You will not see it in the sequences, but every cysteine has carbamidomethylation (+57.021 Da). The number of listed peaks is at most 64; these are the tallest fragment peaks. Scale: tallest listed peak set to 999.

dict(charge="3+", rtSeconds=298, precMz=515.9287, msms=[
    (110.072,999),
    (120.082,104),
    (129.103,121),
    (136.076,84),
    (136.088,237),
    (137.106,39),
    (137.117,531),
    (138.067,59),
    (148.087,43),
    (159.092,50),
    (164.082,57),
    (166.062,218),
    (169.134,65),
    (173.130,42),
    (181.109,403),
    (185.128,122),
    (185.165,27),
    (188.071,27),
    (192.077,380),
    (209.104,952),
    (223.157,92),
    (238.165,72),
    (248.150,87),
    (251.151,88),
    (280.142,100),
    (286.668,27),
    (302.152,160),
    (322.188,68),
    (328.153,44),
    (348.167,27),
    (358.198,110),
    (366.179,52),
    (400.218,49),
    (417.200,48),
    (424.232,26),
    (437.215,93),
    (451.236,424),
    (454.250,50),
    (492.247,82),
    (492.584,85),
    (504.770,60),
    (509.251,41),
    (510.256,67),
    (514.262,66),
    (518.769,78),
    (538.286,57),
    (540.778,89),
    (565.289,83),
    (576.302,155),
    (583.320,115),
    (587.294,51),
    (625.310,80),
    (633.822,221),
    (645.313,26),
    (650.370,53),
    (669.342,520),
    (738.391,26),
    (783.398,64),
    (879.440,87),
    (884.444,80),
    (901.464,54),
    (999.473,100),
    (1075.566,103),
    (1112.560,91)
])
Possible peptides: {"AHAHLDTGRREPW": "99%"}
Modified residues: none
Mass error: +3.0 ppm
Matched intensity: 59%
Species: Homo sapiens
Residues whose order the peaks leave open: L5-D6, T7-R9, R10-E11, P12-W13
Fragment matches: {"imm(H)": 110.072, "imm(W)": 159.092, "a2": 181.109, "b2": 209.104, "int. HL-CO": 223.157, "int. HL": 251.151, "b3": 280.142, "y2": 302.152, "int. AHL": 322.188, "int. HLD": 366.179, "b4": 417.200, "int. AHLD": 437.215, "y7 2+": 451.236, "y12 3+": 492.247, "y12 3+ iso1": 492.584, "p-NH3 3+": 510.256, "y9 2+": 565.289, "y4": 587.294, "y10-NH3 2+": 625.310, "y10 2+": 633.822, "b6": 645.313, "y11 2+": 669.342, "y6-NH3": 783.398, "y7-NH3": 884.444, "y7": 901.464, "y8-NH3": 999.473, "y9-NH3": 1112.560}

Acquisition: Source species: Homo sapiens. Experimental condition: material: cultured colon cancer cells; method: Q Exactive LC-MS/MS. Fragmentation: HCD.